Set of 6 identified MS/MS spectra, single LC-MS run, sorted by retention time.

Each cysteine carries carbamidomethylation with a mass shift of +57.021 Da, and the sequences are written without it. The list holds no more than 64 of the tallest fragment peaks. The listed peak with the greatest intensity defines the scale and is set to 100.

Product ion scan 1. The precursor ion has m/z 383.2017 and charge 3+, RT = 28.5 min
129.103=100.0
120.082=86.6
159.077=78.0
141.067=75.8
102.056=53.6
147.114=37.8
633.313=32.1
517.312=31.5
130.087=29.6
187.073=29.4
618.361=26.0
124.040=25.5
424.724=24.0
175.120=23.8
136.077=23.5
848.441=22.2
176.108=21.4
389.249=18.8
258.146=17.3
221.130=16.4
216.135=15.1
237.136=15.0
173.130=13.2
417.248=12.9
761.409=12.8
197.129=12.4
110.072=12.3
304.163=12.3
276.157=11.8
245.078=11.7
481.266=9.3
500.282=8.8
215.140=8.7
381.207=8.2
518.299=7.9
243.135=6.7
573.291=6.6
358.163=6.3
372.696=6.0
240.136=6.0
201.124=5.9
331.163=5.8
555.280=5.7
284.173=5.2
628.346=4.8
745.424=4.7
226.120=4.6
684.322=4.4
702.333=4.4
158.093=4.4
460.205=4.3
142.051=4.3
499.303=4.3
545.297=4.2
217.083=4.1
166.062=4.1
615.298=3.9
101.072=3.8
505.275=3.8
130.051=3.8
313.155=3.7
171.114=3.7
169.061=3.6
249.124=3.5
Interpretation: GELSKDELEK
Est. probability: 99%
Calculated mass: 1146.5768 Da
Error: +5.6 ppm
Explained intensity: 46%
Peaks accounted for:
129.103=100.0 = y1-H2O
120.082=86.6 = ?
159.077=78.0 = a2
141.067=75.8 = ?
102.056=53.6 = imm E
147.114=37.8 = y1
633.313=32.1 = y5
517.312=31.5 = ?
130.087=29.6 = y1-NH3
187.073=29.4 = b2
618.361=26.0 = ?
124.040=25.5 = ?
424.724=24.0 = y7++
175.120=23.8 = ?
136.077=23.5 = ?
848.441=22.2 = y7
176.108=21.4 = ?
389.249=18.8 = ?
258.146=17.3 = b5++
221.130=16.4 = ?
216.135=15.1 = ?
237.136=15.0 = ?
173.130=13.2 = ?
417.248=12.9 = ?
761.409=12.8 = y6
197.129=12.4 = ?
110.072=12.3 = ?
304.163=12.3 = ?
276.157=11.8 = y2
245.078=11.7 = ?
481.266=9.3 = y8++
500.282=8.8 = ?
215.140=8.7 = ?
381.207=8.2 = y6++
518.299=7.9 = ?
243.135=6.7 = ?
573.291=6.6 = ?
358.163=6.3 = int. DEL
372.696=6.0 = y6-NH3++
240.136=6.0 = ?
201.124=5.9 = ?
331.163=5.8 = int. SKD
555.280=5.7 = ?
284.173=5.2 = ?
628.346=4.8 = ?
745.424=4.7 = ?
226.120=4.6 = ?
684.322=4.4 = ?
702.333=4.4 = ?
158.093=4.4 = ?
460.205=4.3 = int. SKDE
142.051=4.3 = ?
499.303=4.3 = ?
545.297=4.2 = ?
217.083=4.1 = ?
166.062=4.1 = ?
615.298=3.9 = y5-H2O
101.072=3.8 = ?
505.275=3.8 = ?
130.051=3.8 = ?
313.155=3.7 = int. SKD-H2O
171.114=3.7 = ?
169.061=3.6 = b2-H2O
249.124=3.5 = ?

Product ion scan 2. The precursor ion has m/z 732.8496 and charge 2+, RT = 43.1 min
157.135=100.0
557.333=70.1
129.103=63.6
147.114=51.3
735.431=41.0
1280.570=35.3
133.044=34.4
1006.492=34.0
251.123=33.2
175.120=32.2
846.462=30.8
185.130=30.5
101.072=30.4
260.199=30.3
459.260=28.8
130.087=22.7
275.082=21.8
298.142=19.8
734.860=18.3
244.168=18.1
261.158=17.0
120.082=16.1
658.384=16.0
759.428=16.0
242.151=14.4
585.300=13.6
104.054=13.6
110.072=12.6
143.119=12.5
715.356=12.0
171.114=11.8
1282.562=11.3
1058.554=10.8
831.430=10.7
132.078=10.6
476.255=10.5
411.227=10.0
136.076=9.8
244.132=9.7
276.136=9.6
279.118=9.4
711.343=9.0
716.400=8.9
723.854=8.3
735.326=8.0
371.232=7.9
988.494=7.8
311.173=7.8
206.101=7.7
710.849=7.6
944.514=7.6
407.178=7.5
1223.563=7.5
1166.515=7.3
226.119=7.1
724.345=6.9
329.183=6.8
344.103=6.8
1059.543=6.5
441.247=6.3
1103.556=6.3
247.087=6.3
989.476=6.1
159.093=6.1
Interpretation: AIGGCCSTTPAEIK
Est. probability: 99%
Calculated mass: 1463.6749 Da
Error: +6.7 ppm
Explained intensity: 55%
Peaks accounted for:
157.135=100.0 = a2
557.333=70.1 = y5
129.103=63.6 = y1-H2O
147.114=51.3 = y1
735.431=41.0 = ?
1280.570=35.3 = y12
133.044=34.4 = imm C(cam)
1006.492=34.0 = y9
251.123=33.2 = ?
175.120=32.2 = ?
846.462=30.8 = y8
185.130=30.5 = b2
101.072=30.4 = ?
260.199=30.3 = y2
459.260=28.8 = ?
130.087=22.7 = y1-NH3
275.082=21.8 = int. GGC
298.142=19.8 = int. PAE
734.860=18.3 = ?
244.168=18.1 = ?
261.158=17.0 = ?
120.082=16.1 = ?
658.384=16.0 = y6
759.428=16.0 = y7
242.151=14.4 = b3
585.300=13.6 = ?
104.054=13.6 = ?
110.072=12.6 = ?
143.119=12.5 = int. IG-CO
715.356=12.0 = ?
171.114=11.8 = int. IG
1282.562=11.3 = ?
1058.554=10.8 = ?
831.430=10.7 = ?
132.078=10.6 = ?
476.255=10.5 = ?
411.227=10.0 = int. PAEI
136.076=9.8 = ?
244.132=9.7 = ?
276.136=9.6 = ?
279.118=9.4 = ?
711.343=9.0 = ?
716.400=8.9 = ?
723.854=8.3 = ?
735.326=8.0 = ?
371.232=7.9 = y3-H2O
988.494=7.8 = ?
311.173=7.8 = ?
206.101=7.7 = ?
710.849=7.6 = ?
944.514=7.6 = ?
407.178=7.5 = ?
1223.563=7.5 = ?
1166.515=7.3 = y10
226.119=7.1 = ?
724.345=6.9 = ?
329.183=6.8 = ?
344.103=6.8 = ?
1059.543=6.5 = ?
441.247=6.3 = ?
1103.556=6.3 = ?
247.087=6.3 = ?
989.476=6.1 = y9-NH3
159.093=6.1 = ?
Looks chimeric with: MFQNLDKEPTNK/2 at m/z 732.86, with y2 at 261.16, b2 at 279.12, b3 at 407.18, y4 at 459.26, y6 at 716.40, y7 at 831.43, y8 at 944.51, y9 at 1058.55

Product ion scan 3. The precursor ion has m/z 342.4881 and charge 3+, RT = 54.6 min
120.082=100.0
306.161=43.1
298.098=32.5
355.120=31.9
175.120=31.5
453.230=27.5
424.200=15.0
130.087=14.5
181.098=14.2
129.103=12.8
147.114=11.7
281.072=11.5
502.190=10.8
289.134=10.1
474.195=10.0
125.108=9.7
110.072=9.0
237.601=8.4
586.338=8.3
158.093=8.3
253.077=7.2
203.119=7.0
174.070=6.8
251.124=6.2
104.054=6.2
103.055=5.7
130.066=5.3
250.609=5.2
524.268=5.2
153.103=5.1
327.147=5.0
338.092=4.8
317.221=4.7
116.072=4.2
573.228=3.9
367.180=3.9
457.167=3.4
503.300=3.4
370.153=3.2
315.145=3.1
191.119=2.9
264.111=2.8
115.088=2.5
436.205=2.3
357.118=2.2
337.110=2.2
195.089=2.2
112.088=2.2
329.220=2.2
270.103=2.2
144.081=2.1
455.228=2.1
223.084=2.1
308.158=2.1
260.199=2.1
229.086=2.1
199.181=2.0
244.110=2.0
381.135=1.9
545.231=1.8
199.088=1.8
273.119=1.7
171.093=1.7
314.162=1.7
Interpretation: CHGFAFMR
Est. probability: 99%
Calculated mass: 1024.4371 Da
Error: +5.2 ppm
Explained intensity: 60%
Peaks accounted for:
120.082=100.0 = imm F
306.161=43.1 = y2
298.098=32.5 = b2
355.120=31.9 = b3
175.120=31.5 = y1
453.230=27.5 = y3
424.200=15.0 = ?
130.087=14.5 = ?
181.098=14.2 = ?
129.103=12.8 = ?
147.114=11.7 = ?
281.072=11.5 = ?
502.190=10.8 = b4
289.134=10.1 = y2-NH3
474.195=10.0 = a4
125.108=9.7 = ?
110.072=9.0 = imm H
237.601=8.4 = ?
586.338=8.3 = ?
158.093=8.3 = y1-NH3
253.077=7.2 = ?
203.119=7.0 = ?
174.070=6.8 = ?
251.124=6.2 = ?
104.054=6.2 = imm M
103.055=5.7 = ?
130.066=5.3 = ?
250.609=5.2 = ?
524.268=5.2 = y4
153.103=5.1 = ?
327.147=5.0 = ?
338.092=4.8 = ?
317.221=4.7 = ?
116.072=4.2 = ?
573.228=3.9 = b5
367.180=3.9 = ?
457.167=3.4 = ?
503.300=3.4 = ?
370.153=3.2 = ?
315.145=3.1 = ?
191.119=2.9 = ?
264.111=2.8 = ?
115.088=2.5 = ?
436.205=2.3 = y3-NH3
357.118=2.2 = ?
337.110=2.2 = b3-H2O
195.089=2.2 = int. HG
112.088=2.2 = imm R-NH3
329.220=2.2 = ?
270.103=2.2 = a2
144.081=2.1 = ?
455.228=2.1 = ?
223.084=2.1 = ?
308.158=2.1 = ?
260.199=2.1 = ?
229.086=2.1 = ?
199.181=2.0 = ?
244.110=2.0 = ?
381.135=1.9 = ?
545.231=1.8 = a5
199.088=1.8 = ?
273.119=1.7 = ?
171.093=1.7 = ?
314.162=1.7 = ?

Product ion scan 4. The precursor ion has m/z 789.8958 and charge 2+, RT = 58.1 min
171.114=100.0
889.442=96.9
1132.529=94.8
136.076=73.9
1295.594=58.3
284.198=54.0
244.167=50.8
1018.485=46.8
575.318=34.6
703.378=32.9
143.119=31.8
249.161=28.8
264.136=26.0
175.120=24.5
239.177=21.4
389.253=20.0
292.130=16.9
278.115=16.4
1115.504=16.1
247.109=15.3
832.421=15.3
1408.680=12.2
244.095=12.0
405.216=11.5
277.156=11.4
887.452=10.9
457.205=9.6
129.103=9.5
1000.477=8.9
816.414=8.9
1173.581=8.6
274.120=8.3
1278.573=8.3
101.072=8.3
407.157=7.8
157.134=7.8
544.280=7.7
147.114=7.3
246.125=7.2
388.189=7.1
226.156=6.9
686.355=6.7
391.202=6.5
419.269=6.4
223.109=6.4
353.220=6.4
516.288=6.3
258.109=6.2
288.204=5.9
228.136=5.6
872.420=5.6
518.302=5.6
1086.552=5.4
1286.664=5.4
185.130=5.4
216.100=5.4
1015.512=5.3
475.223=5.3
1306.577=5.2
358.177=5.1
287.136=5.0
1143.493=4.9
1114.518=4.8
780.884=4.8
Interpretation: VALYNEGEQGETIR
Est. probability: 99%
Calculated mass: 1577.7686 Da
Error: +5.4 ppm
Explained intensity: 74%
Peaks accounted for:
171.114=100.0 = b2
889.442=96.9 = y8
1132.529=94.8 = y10
136.076=73.9 = imm Y
1295.594=58.3 = y11
284.198=54.0 = b3
244.167=50.8 = ?
1018.485=46.8 = y9
575.318=34.6 = y5
703.378=32.9 = y6
143.119=31.8 = a2
249.161=28.8 = int. LY-CO
264.136=26.0 = ?
175.120=24.5 = y1
239.177=21.4 = ?
389.253=20.0 = y3
292.130=16.9 = ?
278.115=16.4 = int. YN
1115.504=16.1 = y10-NH3
247.109=15.3 = ?
832.421=15.3 = y7
1408.680=12.2 = y12
244.095=12.0 = int. NE
405.216=11.5 = ?
277.156=11.4 = int. LY
887.452=10.9 = ?
457.205=9.6 = ?
129.103=9.5 = ?
1000.477=8.9 = y9-H2O
816.414=8.9 = ?
1173.581=8.6 = ?
274.120=8.3 = ?
1278.573=8.3 = y11-NH3
101.072=8.3 = imm Q
407.157=7.8 = int. YNE
157.134=7.8 = int. AL-CO
544.280=7.7 = b5-NH3
147.114=7.3 = ?
246.125=7.2 = ?
388.189=7.1 = ?
226.156=6.9 = ?
686.355=6.7 = y6-NH3
391.202=6.5 = int. LYN
419.269=6.4 = ?
223.109=6.4 = ?
353.220=6.4 = ?
516.288=6.3 = ?
258.109=6.2 = int. EQ
288.204=5.9 = y2
228.136=5.6 = ?
872.420=5.6 = y8-NH3
518.302=5.6 = ?
1086.552=5.4 = ?
1286.664=5.4 = ?
185.130=5.4 = int. AL
216.100=5.4 = int. NE-CO
1015.512=5.3 = ?
475.223=5.3 = ?
1306.577=5.2 = ?
358.177=5.1 = ?
287.136=5.0 = ?
1143.493=4.9 = ?
1114.518=4.8 = y10-H2O
780.884=4.8 = precursor-H2O++
Looks chimeric with: QYLSAQASAVEADPK/2 at m/z 789.40, with y1 at 147.11, y2 at 244.17, b2 at 292.13, b3 at 405.22, y8 at 816.41, y9 at 887.45, y10 at 1015.51, y11 at 1086.55, y12 at 1173.58, y13 at 1286.66

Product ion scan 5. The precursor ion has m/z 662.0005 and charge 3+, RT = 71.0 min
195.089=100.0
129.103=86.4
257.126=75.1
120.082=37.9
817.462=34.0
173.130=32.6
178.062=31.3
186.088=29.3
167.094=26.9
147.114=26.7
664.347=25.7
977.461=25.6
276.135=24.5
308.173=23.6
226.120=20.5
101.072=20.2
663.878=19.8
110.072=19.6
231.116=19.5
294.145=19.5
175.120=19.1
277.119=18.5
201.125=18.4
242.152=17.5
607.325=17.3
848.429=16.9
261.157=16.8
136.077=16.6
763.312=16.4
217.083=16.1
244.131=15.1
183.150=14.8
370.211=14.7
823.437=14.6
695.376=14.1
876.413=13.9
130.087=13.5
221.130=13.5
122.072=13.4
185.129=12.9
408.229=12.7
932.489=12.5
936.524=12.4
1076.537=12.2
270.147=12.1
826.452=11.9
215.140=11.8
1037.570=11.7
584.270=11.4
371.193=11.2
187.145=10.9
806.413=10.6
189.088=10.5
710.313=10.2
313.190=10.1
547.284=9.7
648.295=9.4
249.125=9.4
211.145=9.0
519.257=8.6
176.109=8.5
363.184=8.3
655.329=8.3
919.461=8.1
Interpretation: GHLGDTEVDKDPLAQFNK
Est. probability: 99%
Calculated mass: 1982.9698 Da
Error: +5.0 ppm
Explained intensity: 40%
Peaks accounted for:
195.089=100.0 = b2
129.103=86.4 = y1-H2O
257.126=75.1 = ?
120.082=37.9 = imm F
817.462=34.0 = y7
173.130=32.6 = ?
178.062=31.3 = ?
186.088=29.3 = ?
167.094=26.9 = a2
147.114=26.7 = y1
664.347=25.7 = ?
977.461=25.6 = ?
276.135=24.5 = ?
308.173=23.6 = b3
226.120=20.5 = ?
101.072=20.2 = imm Q
663.878=19.8 = ?
110.072=19.6 = imm H
231.116=19.5 = ?
294.145=19.5 = ?
175.120=19.1 = ?
277.119=18.5 = ?
201.125=18.4 = ?
242.152=17.5 = ?
607.325=17.3 = y5
848.429=16.9 = ?
261.157=16.8 = y2
136.077=16.6 = ?
763.312=16.4 = ?
217.083=16.1 = ?
244.131=15.1 = y2-NH3
183.150=14.8 = ?
370.211=14.7 = ?
823.437=14.6 = ?
695.376=14.1 = ?
876.413=13.9 = ?
130.087=13.5 = y1-NH3
221.130=13.5 = ?
122.072=13.4 = ?
185.129=12.9 = ?
408.229=12.7 = y3
932.489=12.5 = y8
936.524=12.4 = ?
1076.537=12.2 = ?
270.147=12.1 = ?
826.452=11.9 = ?
215.140=11.8 = ?
1037.570=11.7 = ?
584.270=11.4 = b11++
371.193=11.2 = ?
187.145=10.9 = ?
806.413=10.6 = ?
189.088=10.5 = ?
710.313=10.2 = b7
313.190=10.1 = int. LAQ
547.284=9.7 = ?
648.295=9.4 = ?
249.125=9.4 = ?
211.145=9.0 = ?
519.257=8.6 = y4-NH3
176.109=8.5 = ?
363.184=8.3 = ?
655.329=8.3 = ?
919.461=8.1 = ?
Looks chimeric with: SSLTLQSANYIK/2 at m/z 662.86, with y6 at 695.38, y7 at 823.44, y8 at 936.52, y9 at 1037.57

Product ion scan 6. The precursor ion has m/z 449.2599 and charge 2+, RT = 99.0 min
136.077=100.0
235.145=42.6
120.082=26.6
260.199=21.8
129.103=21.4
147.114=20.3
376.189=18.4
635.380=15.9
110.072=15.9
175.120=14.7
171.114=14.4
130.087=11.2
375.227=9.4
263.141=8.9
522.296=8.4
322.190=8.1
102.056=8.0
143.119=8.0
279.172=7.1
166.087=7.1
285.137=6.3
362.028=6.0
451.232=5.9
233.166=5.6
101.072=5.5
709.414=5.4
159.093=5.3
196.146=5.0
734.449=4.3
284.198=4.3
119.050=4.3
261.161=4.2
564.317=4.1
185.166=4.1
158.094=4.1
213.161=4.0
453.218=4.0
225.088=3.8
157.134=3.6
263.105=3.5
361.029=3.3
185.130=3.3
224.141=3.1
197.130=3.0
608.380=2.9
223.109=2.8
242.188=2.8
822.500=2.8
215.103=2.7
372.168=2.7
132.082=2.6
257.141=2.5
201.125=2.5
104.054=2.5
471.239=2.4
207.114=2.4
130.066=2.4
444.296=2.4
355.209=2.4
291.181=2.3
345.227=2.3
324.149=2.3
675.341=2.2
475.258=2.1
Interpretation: YVIFDLK
Est. probability: 99%
Calculated mass: 896.5008 Da
Error: +5.0 ppm
Explained intensity: 62%
Peaks accounted for:
136.077=100.0 = imm Y
235.145=42.6 = a2
120.082=26.6 = imm F
260.199=21.8 = y2
129.103=21.4 = y1-H2O
147.114=20.3 = y1
376.189=18.4 = int. IFD
635.380=15.9 = y5
110.072=15.9 = ?
175.120=14.7 = ?
171.114=14.4 = ?
130.087=11.2 = y1-NH3
375.227=9.4 = y3
263.141=8.9 = b2
522.296=8.4 = y4
322.190=8.1 = ?
102.056=8.0 = ?
143.119=8.0 = ?
279.172=7.1 = ?
166.087=7.1 = ?
285.137=6.3 = ?
362.028=6.0 = ?
451.232=5.9 = ?
233.166=5.6 = int. IF-CO
101.072=5.5 = ?
709.414=5.4 = ?
159.093=5.3 = ?
196.146=5.0 = ?
734.449=4.3 = y6
284.198=4.3 = ?
119.050=4.3 = ?
261.161=4.2 = int. IF
564.317=4.1 = ?
185.166=4.1 = int. VI-CO
158.094=4.1 = ?
213.161=4.0 = int. VI
453.218=4.0 = ?
225.088=3.8 = ?
157.134=3.6 = ?
263.105=3.5 = int. FD
361.029=3.3 = ?
185.130=3.3 = ?
224.141=3.1 = ?
197.130=3.0 = ?
608.380=2.9 = ?
223.109=2.8 = ?
242.188=2.8 = y2-H2O
822.500=2.8 = ?
215.103=2.7 = ?
372.168=2.7 = ?
132.082=2.6 = ?
257.141=2.5 = ?
201.125=2.5 = ?
104.054=2.5 = ?
471.239=2.4 = ?
207.114=2.4 = ?
130.066=2.4 = ?
444.296=2.4 = ?
355.209=2.4 = ?
291.181=2.3 = ?
345.227=2.3 = ?
324.149=2.3 = ?
675.341=2.2 = ?
475.258=2.1 = int. VIFD

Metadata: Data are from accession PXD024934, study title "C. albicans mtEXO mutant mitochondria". The sample analysed here came from Candida albicans. The study examines how loss of the main mitochondrial RNA-degrading complex (mtEXO) changes the mitochondrial proteome of Candida albicans. Proteins from mitochondria isolated from mutant and control strains were compared by LC-MS/MS. Experimental condition: material: isolated mitochondria; extract: FASP trypsin digest. enzyme=trypsin. How were the spectra acquired? On LTQ Orbitrap Elite, using HCD.